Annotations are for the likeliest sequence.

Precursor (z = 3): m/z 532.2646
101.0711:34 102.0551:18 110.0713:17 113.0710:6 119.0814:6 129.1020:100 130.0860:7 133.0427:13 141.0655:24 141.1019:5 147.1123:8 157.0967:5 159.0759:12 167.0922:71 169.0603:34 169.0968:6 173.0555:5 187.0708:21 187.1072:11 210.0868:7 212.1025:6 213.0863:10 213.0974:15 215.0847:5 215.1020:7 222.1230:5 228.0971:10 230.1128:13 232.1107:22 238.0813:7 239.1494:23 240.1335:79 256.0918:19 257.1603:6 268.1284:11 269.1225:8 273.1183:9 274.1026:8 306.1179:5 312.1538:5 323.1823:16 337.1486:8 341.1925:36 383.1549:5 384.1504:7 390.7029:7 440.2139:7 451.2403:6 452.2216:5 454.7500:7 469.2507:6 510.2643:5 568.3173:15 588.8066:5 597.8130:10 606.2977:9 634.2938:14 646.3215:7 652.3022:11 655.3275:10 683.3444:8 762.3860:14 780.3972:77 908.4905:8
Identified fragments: {"y1 +K": 147.11, "y2 +H[Carbamidomethyl]": 341.19, "y3 +Q": 469.25, "y4 +V": 568.32, "y5 +D": 683.34, "y6 +P": 780.40, "y6++": 390.70, "y7 +K": 908.49, "y7++": 454.75, "y10++ +GTQ": 597.81, "y11++ +D": 655.33, "b2 +EG": 187.07, "y1-H2O": 129.10, "y1-NH3": 130.09, "y2-H2O": 323.18, "y3-H2O": 451.24, "y3-NH3": 452.22, "y6-H2O": 762.39, "y8-NH3++": 510.26, "y10-H2O++": 588.81, "y11-H2O++": 646.32, "b2-H2O": 169.06, "b3-H2O": 268.13, "b4-H2O": 383.15, "a1": 102.06, "a2": 159.08, "internal DGT-H2O": 256.09, "internal DGT": 274.10, "internal PDV": 312.15, "internal PDVQ": 440.21, "internal PDVQH[Carbamidomethyl]": 634.29, "immonium Q": 101.07, "immonium H": 110.07}
Rank 1: EGVDGTQKPDVQH[Carbamidomethyl]K
Match confidence: very likely
Formula: C66H107N21O25; Share of listed intensity explained: 57%; Bond coverage: 10 of 13; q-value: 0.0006; Source protein: Alpha-1B-glycoprotein (A1bg, Q9EPH1); Protein positions: 167-180; Protein's organism: Rattus norvegicus; Neutral mass: 1593.772 Da; Stretches of unproven order: E1-G2, G5-Q7

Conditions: Origin (species): Rattus norvegicus. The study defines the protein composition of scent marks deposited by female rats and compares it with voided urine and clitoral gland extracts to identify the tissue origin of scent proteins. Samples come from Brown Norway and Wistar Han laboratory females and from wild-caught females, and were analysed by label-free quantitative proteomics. Conditions of this sample: method: nanoLC-MS/MS, data-dependent acquisition, label-free. The peptides result from digestion with trypsin.